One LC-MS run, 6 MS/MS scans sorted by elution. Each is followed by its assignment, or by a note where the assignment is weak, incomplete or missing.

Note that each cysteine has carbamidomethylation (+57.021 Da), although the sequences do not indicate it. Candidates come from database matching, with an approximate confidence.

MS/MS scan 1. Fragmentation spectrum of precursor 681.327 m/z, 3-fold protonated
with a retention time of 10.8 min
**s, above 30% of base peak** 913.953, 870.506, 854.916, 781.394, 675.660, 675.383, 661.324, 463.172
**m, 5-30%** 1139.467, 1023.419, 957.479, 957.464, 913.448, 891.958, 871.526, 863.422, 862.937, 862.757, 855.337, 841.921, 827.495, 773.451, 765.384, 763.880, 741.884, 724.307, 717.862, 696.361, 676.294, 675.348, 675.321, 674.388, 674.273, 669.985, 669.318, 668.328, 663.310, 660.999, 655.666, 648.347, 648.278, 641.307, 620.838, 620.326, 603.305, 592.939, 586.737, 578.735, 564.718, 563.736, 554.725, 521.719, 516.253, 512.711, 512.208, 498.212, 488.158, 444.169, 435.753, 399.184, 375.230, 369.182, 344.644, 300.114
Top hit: ESTYQGHHTMPVQK[Carbamyl]SLR
Match probability: 90%
Also possible: none in contention
Intensity explained: 33%
Neutral mass: 2040.959 Da
Assignments:
mz,ion
375.230,y3
674.388,y5
773.451,y6
870.506,y7
435.753,y7^2
620.326,y10^2
781.394,y13^2
862.937,y14^2
913.448,y15^2
586.737,b10^2
300.114,b3-H2O
463.172,b4-H2O
1023.419,b9-H2O
512.208,b9-H2O^2
512.711,b9-NH3^2
675.321,precursor-H2O^3

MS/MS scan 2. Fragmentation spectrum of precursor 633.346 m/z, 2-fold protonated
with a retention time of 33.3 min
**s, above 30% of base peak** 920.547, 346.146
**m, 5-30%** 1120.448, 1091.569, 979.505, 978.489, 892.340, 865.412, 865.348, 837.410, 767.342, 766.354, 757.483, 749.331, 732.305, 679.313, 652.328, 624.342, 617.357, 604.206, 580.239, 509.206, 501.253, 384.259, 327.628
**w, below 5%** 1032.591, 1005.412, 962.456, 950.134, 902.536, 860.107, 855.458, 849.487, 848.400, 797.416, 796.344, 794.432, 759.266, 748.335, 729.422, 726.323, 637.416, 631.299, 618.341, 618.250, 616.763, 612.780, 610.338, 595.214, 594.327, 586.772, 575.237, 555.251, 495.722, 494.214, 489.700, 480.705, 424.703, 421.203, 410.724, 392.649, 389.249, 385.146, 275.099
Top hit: HPE[Dehydrated]YAVSVLLR
Match probability: 85%
Also possible: none of these, probability 15%
Intensity explained: 59%
Neutral mass: 1264.677 Da
Assignments:
mz,ion
757.483,y7
920.547,y8
346.146,b3
509.206,b4
580.239,b5
679.313,b6
766.354,b7
865.412,b8
978.489,b9
1091.569,b10
384.259,y3-NH3
902.536,y8-H2O
748.335,b7-H2O
837.410,a8
624.342,precursor-H2O^2
275.099,internal E[Dehydrated]Y
421.203,internal YAVS

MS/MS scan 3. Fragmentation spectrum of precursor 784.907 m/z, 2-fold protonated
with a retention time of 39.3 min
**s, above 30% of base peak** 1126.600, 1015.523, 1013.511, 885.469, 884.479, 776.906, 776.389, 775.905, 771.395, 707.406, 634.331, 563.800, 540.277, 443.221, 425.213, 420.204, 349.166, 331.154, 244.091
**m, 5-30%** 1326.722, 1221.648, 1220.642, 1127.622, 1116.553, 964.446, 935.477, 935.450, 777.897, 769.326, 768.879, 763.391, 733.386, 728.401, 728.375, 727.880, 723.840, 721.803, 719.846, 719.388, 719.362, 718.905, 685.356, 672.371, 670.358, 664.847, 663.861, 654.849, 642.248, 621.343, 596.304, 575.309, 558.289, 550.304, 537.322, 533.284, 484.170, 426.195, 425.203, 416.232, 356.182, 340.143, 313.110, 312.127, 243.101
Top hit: NQSLLELHTLASDK
Match probability: 99%
Also possible: none in contention
Intensity explained: 54%
Neutral mass: 1567.799 Da
Assignments:
mz,ion
349.166,y3
420.204,y4
533.284,y5
634.331,y6
771.395,y7
884.479,y8
1013.511,y9
1126.600,y10
563.800,y10^2
1326.722,y12
663.861,y12^2
727.880,y13^2
443.221,b4
685.356,b6
935.477,b8
575.309,b10^2
1220.642,b11
331.154,y3-H2O
1221.648,y11-H2O
654.849,y12-H2O^2
719.388,y13-NH3^2
312.127,b3-H2O
313.110,b3-NH3
425.213,b4-H2O
426.195,b4-NH3
775.905,precursor-H2O^2
776.389,precursor-NH3^2
728.375,y13^2 13C

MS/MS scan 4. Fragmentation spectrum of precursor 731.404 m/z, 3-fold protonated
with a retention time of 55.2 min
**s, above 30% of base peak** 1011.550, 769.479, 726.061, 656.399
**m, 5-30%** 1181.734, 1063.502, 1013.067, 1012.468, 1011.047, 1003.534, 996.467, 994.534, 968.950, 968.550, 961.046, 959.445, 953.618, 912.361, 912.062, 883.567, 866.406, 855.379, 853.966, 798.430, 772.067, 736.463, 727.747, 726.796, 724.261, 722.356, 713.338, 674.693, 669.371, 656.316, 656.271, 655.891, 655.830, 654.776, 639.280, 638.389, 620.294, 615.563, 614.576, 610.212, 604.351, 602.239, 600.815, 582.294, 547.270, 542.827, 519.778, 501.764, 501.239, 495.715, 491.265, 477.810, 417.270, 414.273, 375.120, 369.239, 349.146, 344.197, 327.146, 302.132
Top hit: GISNFNHLQVEAILNKPGLK
Match probability: 45%
Also possible: none of these, probability 55%
Neutral mass: 2191.190 Da
Assignments:
mz,ion
414.273,y4
656.399,y6
769.479,y7
953.618,y9
1181.734,y11
1011.550,y18^2
655.830,b12^2
501.239,b5-H2O
866.406,b8-NH3
547.270,b10-NH3^2

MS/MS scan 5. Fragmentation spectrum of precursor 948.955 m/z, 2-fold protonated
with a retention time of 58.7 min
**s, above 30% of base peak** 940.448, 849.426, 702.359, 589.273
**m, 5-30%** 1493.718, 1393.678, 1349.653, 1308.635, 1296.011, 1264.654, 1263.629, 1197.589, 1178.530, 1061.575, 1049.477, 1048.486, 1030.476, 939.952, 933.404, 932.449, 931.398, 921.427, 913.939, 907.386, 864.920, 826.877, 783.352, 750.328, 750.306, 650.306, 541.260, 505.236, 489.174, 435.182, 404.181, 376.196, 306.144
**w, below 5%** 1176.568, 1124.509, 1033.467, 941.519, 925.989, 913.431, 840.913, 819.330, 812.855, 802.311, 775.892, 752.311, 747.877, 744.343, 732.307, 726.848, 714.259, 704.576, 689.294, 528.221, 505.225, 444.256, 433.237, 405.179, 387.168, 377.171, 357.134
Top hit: AQGFTEDSIVFLPQ[Deamidated]TDK
Match probability: 55%
Also possible: none of these, probability 45%
Neutral mass: 1895.895 Da
Assignments:
mz,ion
589.273,y5
702.359,y6
849.426,y7
1061.575,y9
1263.629,y11
1493.718,y13
913.431,y16^2
505.236,b5
1048.486,b10
1308.635,b12
387.168,b4-NH3
931.398,b9-H2O
1030.476,b10-H2O
1178.530,b11-NH3
939.952,precursor-H2O^2
940.448,precursor-NH3^2
306.144,internal GFT
435.182,internal GFTE
913.939,y16^2 13C

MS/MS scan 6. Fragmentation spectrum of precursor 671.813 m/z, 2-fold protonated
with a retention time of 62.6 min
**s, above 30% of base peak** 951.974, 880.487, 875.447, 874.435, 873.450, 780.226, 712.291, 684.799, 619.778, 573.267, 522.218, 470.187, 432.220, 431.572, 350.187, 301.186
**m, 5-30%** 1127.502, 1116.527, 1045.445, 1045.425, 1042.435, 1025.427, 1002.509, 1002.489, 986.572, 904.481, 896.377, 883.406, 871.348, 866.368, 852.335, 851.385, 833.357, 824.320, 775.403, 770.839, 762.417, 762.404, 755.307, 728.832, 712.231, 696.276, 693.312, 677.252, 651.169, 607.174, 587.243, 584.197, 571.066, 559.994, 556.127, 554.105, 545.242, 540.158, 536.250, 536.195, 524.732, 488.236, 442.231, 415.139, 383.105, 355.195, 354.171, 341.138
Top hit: PENEPGSSIMPGK
Match probability: 80%
Also possible: none of these, probability 20%
Neutral mass: 1341.611 Da
Assignments:
mz,ion
301.186,y3
432.220,y4
873.450,y9
1002.489,y10
1116.527,y11
470.187,b4
1042.435,b10
1025.427,b10-NH3

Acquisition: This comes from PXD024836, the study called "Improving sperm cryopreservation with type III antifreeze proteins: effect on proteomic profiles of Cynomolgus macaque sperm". Conditions of this sample: organism: Macaca fascicularis; material: sperm. Enzyme: trypsin. The instrument used was timsTOF Pro.